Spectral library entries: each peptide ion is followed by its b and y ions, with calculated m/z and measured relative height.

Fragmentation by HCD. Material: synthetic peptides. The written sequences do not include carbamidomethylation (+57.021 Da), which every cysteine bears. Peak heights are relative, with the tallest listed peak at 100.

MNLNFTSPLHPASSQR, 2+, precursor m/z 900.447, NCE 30
175.119 6 "y1" | 246.091 33 "b2" | 303.178 1 "y2" | 359.175 11 "b3"
390.210 4 "y3" | 473.218 9 "b4" | 477.242 6 "y4" | 496.767 5 "y9^2"
540.283 3 "y10^2" | 548.279 5 "y5" | 590.807 3 "y11^2" | 620.286 9 "b5"
645.331 100 "y6" | 664.341 3 "y12^2" | 721.363 7 "y13^2" | 777.905 4 "y14^2"
782.390 26 "y7" | 808.366 3 "b7" | 895.474 5 "y8" | 992.527 56 "y9"
1079.559 33 "y10" | 1155.562 9 "b10" | 1180.607 31 "y11" | 1327.675 12 "y12"
1441.718 9 "y13" | 1554.802 1 "y14"

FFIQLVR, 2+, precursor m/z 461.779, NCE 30
175.119 10 "y1" | 274.187 7 "y2" | 295.144 22 "b2" | 387.271 10 "y3"
515.330 50 "y4" | 628.414 100 "y5" | 775.482 26 "y6"

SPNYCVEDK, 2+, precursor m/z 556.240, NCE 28
147.113 9 "y1" | 185.092 23 "b2" | 262.140 24 "y2" | 299.135 6 "b3"
325.644 1 "y5^2" | 391.182 11 "y3" | 407.176 2 "y6^2" | 462.198 8 "b4"
464.197 7 "y7^2" | 490.251 11 "y4" | 512.724 100 "y8^2" | 622.229 3 "b5"
650.281 36 "y5" | 721.297 3 "b6" | 813.345 39 "y6" | 850.340 4 "b7"
927.388 51 "y7" | 965.367 3 "b8" | 1024.440 3 "y8"

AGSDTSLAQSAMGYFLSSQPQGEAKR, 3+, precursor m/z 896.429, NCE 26
129.066 8 "b2" | 175.119 15 "y1" | 216.098 9 "b3" | 331.125 20 "b4"
374.251 8 "y3" | 393.217 15 "y7^2" | 432.173 19 "b5" | 500.762 4 "y9^2"
503.294 2 "y4" | 519.205 9 "b6" | 544.278 12 "y10^2" | 560.315 8 "y5"
600.820 5 "y11^2" | 632.289 15 "b7" | 674.354 8 "y12^2" | 703.326 12 "b8"
755.886 3 "y13^2" | 784.397 16 "y14^2" | 785.426 66 "y7" | 831.384 8 "b9"
849.917 16 "y15^2" | 885.436 27 "y16^2" | 913.485 10 "y8" | 918.416 4 "b10"
928.952 57 "y17^2" | 992.981 51 "y18^2" | 1000.517 15 "y9" | 1028.500 100 "y19^2"
1085.042 32 "y20^2" | 1087.549 26 "y10" | 1128.557 37 "y21^2" | 1179.081 16 "y22^2"
1200.633 10 "y11" | 1236.595 7 "y23^2" | 1340.579 4 "b14" | 1347.702 9 "y12"

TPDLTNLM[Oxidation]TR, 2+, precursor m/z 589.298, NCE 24
175.119 13 "y1" | 199.108 22 "b2" | 276.167 4 "y2" | 314.135 22 "b3"
376.192 4 "y6^2" | 423.202 11 "y3" | 427.219 24 "b4" | 490.247 11 "y8^2"
528.266 11 "b5" | 536.286 15 "y4" | 538.774 100 "y9^2" | 642.309 11 "b6"
650.329 33 "y5" | 751.377 52 "y6" | 864.461 18 "y7" | 902.429 8 "b8"
979.488 18 "y8"

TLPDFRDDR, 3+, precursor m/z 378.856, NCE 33
175.119 36 "y1" | 215.139 9 "b2" | 290.146 32 "y2" | 354.675 100 "y5^2"
405.173 3 "y3" | 412.188 11 "y6^2" | 460.715 60 "y7^2" | 517.257 2 "y8^2"

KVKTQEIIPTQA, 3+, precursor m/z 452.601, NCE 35
218.114 15 "y2" | 228.171 11 "b2" | 293.190 2 "b5^2" | 356.266 7 "b3"
357.711 13 "b6^2" | 414.253 100 "b7^2" | 416.214 3 "y4" | 470.795 69 "b8^2"
519.321 5 "b9^2" | 569.845 2 "b10^2" | 585.372 5 "b5" | 714.414 27 "b6"
827.499 70 "b7" | 940.583 40 "b8"

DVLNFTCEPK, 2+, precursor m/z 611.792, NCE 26
147.113 26 "y1" | 215.103 69 "b2" | 244.166 20 "y2" | 328.187 14 "b3"
504.745 43 "y8^2" | 634.286 38 "y5" | 781.355 52 "y6" | 895.398 100 "y7"
1008.482 55 "y8"

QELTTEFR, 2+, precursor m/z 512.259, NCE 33
175.119 16 "y1" | 258.108 17 "b2" | 276.642 1 "y4^2" | 322.187 62 "y2"
327.166 3 "y5^2" | 371.193 5 "b3" | 383.708 1 "y6^2" | 451.230 24 "y3"
472.240 1 "b4" | 552.278 73 "y4" | 653.325 100 "y5" | 766.409 85 "y6"
849.399 1 "b7" | 895.452 13 "y7"